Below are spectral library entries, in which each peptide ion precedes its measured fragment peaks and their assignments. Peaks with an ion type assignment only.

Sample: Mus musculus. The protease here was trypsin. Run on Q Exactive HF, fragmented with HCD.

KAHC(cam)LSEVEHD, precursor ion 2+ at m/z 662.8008
209.104 17 int(AH)
267.109 13 int(EH)
271.104 93 y2
298.095 19 int(HC(cam))
337.200 18 b3
382.141 15 y3-H2O
400.142 19 y3
563.236 100 y9 2+
596.273 23 b10 2+
826.388 24 b7
828.377 17 y7
925.452 18 b8
988.404 38 y8
1054.508 49 b9
1125.475 18 y9
Probability correct: 0.99